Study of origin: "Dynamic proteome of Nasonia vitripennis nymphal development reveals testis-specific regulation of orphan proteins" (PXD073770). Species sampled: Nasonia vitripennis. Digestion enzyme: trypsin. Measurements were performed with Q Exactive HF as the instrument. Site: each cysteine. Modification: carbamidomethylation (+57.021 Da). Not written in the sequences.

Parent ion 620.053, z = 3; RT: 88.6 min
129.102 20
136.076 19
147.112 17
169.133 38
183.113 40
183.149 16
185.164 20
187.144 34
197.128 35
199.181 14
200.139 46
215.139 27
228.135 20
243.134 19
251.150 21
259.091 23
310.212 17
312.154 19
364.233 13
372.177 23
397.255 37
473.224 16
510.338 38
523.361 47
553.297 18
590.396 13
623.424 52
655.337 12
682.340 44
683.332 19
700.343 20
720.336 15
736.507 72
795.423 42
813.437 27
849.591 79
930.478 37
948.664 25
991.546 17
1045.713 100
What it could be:
1. QVTLEELPVILILHLK, probability 0.99
PTMs: none
Molecular formula: C88H152N20O23
Theoretical neutral mass: 1857.1339 Da
Bond coverage: 10 of 15
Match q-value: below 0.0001
Protein's organism: Nasonia vitripennis
Peak identities:
ion	m/z
y1 +K	147.112
y3 +HL	397.255
y4 +L	510.338
y5 +I	623.424
y6 +L	736.507
y7 +I	849.591
y8 +V	948.664
y9 +P	1045.713
y9^2+	523.361
b2 +QV	228.135
b6	700.343
b7 +L	813.437
y1-H2O	129.102
b3-NH3	312.154
b5-H2O	553.297
b6-H2O	682.340
b6-NH3	683.332
b7-H2O	795.423
b9-H2O	991.546
a2	200.139
internal-PV-CO	169.133
internal-TL-CO	187.144
internal-PV	197.128
internal-TL	215.139
internal-LE	243.134
internal-LH	251.150
internal-EE	259.091
internal-LPV	310.212
internal-ILH	364.233
internal-LEE	372.177
internal-TLEE	473.224